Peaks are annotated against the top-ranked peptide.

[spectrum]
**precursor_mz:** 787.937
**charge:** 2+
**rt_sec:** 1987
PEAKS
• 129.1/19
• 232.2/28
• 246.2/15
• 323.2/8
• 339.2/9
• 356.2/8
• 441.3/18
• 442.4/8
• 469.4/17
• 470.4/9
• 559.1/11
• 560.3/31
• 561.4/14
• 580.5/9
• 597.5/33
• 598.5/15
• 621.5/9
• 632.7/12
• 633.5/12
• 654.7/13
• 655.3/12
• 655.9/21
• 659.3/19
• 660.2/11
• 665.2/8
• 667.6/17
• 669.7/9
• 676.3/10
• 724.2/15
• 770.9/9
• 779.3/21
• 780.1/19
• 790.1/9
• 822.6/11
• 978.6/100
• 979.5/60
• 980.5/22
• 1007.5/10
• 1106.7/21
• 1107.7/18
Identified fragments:
232.2 y2 +GR
978.6 y9
1106.7 y10 +K
667.6 y12 2+ +NI
724.2 y13 2+ +L
356.2 b3 +KLN
469.4 b4 +I
597.5 b5 +K
339.2 b3-NH3
580.5 b5-NH3
441.3 y8 2+ or a4
779.3 prec-H2O 2+
598.5 b5 13C
979.5 y9 13C
1107.7 y10 13C
Possible identities: {"KLNIKPGQTTFDGR": "99%"}
Theoretical neutral mass: 1573.8576 Da
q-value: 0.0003
Precursor neutral mass: 1573.859 Da

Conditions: Digested with trypsin. MS/MS on Orbitrap Fusion, fragmentation by HCD. Expect fragment mass errors of up to 0.5 m/z.